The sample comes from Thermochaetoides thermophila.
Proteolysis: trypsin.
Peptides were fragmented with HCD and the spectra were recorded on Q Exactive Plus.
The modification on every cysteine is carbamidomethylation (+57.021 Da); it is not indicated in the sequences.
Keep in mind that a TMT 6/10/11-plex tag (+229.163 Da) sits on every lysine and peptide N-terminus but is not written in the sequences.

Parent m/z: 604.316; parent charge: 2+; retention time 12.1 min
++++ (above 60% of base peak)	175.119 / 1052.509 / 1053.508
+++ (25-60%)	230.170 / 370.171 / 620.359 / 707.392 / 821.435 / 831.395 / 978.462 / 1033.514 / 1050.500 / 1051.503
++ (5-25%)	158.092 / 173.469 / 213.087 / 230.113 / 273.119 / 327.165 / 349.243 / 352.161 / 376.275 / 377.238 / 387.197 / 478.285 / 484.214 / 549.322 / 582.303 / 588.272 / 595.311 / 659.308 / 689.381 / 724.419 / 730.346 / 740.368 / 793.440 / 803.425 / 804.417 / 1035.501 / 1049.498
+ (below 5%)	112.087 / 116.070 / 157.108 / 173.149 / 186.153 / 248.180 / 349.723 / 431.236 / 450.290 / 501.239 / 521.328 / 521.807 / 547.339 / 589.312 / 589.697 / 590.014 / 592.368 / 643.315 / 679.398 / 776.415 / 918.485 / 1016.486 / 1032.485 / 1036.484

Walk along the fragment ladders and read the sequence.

Precursor m/z 604.316, charge 2+, neutral mass 1206.617 Da.

y series, C-terminal residue first, counted from water plus a proton (19.018):
y1 175.119: +156.101 = R
y3 387.197: +212.078 = tentatively D + P, order unknown
y4 501.239: +114.042 = N
y5 588.272: +87.033 = S
y6 659.308: +71.036 = A
y7 730.346: +71.038 = A
y8 831.395: +101.049 = T
Beyond the last y ion, up to the whole peptide (MH+): 376.23 = F with the terminal +229.16

Series: b; read from: N-terminus; start: a proton (1.007):
b1 377.238: +376.231 = F with the terminal +229.16
b2 478.285: +101.047 = T
b3 549.322: +71.037 = A
b4 620.359: +71.037 = A
b5 707.392: +87.033 = S
b6 821.435: +114.043 = N
b7 918.485: +97.050 = P
b8 1033.514: +115.029 = D
Taking water and the last b ion from MH+ leaves 156.10 = R

The peptide assignment is FTAASNPDR, for which the calculated mass is 1206.620 Da.

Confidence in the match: 99%
Peak labels:
- y1, 175.119
- cleaved tag, 230.170
- b6, 821.435
- b8, 1033.514
- y8, 831.395
- y3-NH3, 370.171
- b4, 620.359
- b5, 707.392
- b1, 377.238
- b3, 549.322
- y7, 730.346
- b2, 478.285
- p-H2O^2, 595.311
- a1, 349.243
- y3, 387.197
- a6, 793.440
- b6-H2O, 803.425
- y6, 659.308
- y4-NH3, 484.214
- int(PD), 213.087
- b5-H2O, 689.381
- y5, 588.272
- y2-NH3, 273.119
- int(AAS), 230.113
- y1-NH3, 158.092
- imm(R-NH3), 112.087
- y4, 501.239
- a5, 679.398
- a2, 450.290
- a3, 521.328
- a4, 592.368
- b8-NH3, 1016.486
- y1-H2O, 157.108
- b7, 918.485